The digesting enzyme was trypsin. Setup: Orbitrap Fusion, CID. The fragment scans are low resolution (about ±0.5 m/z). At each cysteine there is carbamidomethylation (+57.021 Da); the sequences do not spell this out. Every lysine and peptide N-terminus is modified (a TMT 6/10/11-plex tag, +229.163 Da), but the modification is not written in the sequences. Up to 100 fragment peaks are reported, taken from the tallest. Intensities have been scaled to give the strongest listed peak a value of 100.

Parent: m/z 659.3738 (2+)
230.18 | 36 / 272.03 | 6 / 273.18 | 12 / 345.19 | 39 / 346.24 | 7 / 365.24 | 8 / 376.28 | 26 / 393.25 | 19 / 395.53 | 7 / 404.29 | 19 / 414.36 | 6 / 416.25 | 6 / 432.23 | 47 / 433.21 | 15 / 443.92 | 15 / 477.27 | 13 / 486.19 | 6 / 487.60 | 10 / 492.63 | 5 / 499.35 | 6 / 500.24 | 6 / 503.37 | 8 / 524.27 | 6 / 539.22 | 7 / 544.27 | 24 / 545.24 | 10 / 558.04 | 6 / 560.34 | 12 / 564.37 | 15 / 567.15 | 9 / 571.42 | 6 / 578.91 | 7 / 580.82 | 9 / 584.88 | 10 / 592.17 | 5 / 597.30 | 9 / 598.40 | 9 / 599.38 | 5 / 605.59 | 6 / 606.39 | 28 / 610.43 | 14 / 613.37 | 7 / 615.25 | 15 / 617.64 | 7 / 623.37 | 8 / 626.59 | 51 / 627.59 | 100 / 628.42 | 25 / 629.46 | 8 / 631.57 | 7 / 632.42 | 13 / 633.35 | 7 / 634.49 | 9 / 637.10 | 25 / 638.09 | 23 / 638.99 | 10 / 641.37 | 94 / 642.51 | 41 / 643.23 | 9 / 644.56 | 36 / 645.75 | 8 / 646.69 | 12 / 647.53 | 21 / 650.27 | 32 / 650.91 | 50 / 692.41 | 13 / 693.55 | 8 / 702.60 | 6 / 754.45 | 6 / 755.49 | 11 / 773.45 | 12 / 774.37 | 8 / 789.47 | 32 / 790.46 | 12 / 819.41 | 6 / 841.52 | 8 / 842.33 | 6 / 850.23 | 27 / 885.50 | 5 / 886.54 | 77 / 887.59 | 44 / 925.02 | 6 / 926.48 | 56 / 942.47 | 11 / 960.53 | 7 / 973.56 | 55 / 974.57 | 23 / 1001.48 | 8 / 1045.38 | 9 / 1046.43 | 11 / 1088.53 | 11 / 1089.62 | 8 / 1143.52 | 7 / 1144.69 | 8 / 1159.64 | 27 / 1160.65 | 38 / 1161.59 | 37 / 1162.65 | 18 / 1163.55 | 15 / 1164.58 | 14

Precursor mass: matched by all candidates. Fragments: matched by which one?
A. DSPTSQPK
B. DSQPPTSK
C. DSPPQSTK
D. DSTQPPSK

DSPPQSTK, option C. Matching the b and y ions to the spectrum gives 10 for A, 11 for B, 16 for C and 10 for D.

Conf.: near certain, 99%
Peaks accounted for: 345.19 [b1]; 376.28 [y1]; 404.29 [a2]; 414.36 [b2-H2O]; 432.23 [b2]; 433.21 [b2 iso1]; 443.92 [y6++]; 477.27 [y2]; 564.37 [y3]; 650.27 [parent-H2O++]; 692.41 [y4]; 754.45 [b5]; 789.47 [y5]; 790.46 [y5 iso1]; 841.52 [b6]; 886.54 [y6]; 887.59 [y6 iso1]; 942.47 [b7]; 973.56 [y7]; 974.57 [y7 iso1]